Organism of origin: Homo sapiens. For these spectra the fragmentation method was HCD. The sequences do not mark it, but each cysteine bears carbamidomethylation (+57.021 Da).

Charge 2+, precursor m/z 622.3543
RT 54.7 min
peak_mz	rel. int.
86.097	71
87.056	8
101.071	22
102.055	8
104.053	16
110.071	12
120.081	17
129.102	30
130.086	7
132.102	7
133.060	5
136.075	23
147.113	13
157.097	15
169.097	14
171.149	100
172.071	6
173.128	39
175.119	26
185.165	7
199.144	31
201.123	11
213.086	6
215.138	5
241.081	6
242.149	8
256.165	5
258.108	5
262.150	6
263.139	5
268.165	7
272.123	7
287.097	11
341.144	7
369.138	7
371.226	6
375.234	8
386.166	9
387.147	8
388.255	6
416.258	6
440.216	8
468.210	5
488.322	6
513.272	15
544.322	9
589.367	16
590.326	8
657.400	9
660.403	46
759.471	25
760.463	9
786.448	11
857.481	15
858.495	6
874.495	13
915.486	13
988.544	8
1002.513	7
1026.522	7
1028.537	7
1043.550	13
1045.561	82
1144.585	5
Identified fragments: 175.119 (y(1)); 262.150 (y(2)); 375.234 (y(3)); 488.322 (y(4)); 589.367 (y(5)); 660.403 (y(6)); 759.471 (y(7)); 874.495 (y(8)); 988.544 (y(9)); 1045.561 (y(10)); 199.144 (b(2)); 256.165 (b(3)); 1028.537 (y(10)-NH3); 468.210 (b(5)-NH3); 171.149 (a(2)); 129.102 (int(VG-CO)); 157.097 (int(VG)); 172.071 (int(GN)); 215.138 (int(TI)); 287.097 (int(GND)); 386.166 (int(VGND)); 86.097 (immonium L/I); 87.056 (immonium N)
Top candidate: VVGNDVATILSR 99%
Mods: none
Chemical formula: C53H94N16O18
Monoisotopic mass: 1242.6932 Da
Bonds covered: 10 of 11
Protein: Actin-binding protein WASF2 (WASF2, Q9Y6W5)
Organism: Homo sapiens
Order not shown by the fragments: none
Another precursor seems to contribute: SIQEELQQLR/2 at m/z 622.33, with 201.123 (b(2)); 416.258 (y(3)); 544.322 (y(4)); 657.400 (y(5)); 786.448 (y(6)); 915.486 (y(7)); 1043.550 (y(8))